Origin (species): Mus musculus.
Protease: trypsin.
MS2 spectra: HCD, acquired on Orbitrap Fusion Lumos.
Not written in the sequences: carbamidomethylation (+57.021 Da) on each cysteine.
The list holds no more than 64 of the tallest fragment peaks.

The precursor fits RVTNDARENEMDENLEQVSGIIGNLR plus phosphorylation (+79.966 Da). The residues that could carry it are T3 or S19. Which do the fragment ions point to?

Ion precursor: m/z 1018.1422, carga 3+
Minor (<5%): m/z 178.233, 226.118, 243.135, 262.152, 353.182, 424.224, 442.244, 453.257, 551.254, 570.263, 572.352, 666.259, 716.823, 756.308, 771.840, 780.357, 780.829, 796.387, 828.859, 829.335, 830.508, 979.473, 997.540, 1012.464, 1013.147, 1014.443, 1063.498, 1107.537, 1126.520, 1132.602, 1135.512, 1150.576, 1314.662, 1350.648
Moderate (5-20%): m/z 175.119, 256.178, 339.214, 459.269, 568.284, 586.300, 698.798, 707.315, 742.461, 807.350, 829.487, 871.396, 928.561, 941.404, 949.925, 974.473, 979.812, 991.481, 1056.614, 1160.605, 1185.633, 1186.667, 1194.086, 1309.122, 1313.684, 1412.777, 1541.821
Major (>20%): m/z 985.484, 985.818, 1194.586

The site of modification is T3; the peptide is RVT[Phospho]NDARENEMDENLEQVSGIIGNLR. A modification at T3 accounts for y8 at 829.487, y10 at 1056.614 and y21++ at 1194.086, whereas one at S19 does not.

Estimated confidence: 0.99
Fragment matches:
y1 175.119
y4 459.269
y5 572.352
y7 742.461
y8 829.487
y9 928.561
y10 1056.614
y13 1412.777
y14 1541.821
y21++ 1194.086
b2 256.178
b5 666.259
b11++ 698.798
b12++ 756.308
y4-NH3 442.244
b3-H3PO4 339.214
b4-H3PO4 453.257
b5-H3PO4 568.284
b12-H3PO4++ 707.315
b13-H3PO4++ 771.840
b14-H3PO4++ 828.859
b16-H3PO4++ 949.925
b18-H3PO4++ 1063.498
b20-H3PO4++ 1135.512
prec-H3PO4+++ 985.484
prec-NH3+++ 1012.464
internal LE 243.135
prec-H3PO4+++ isotope 985.818
y21++ isotope 1194.586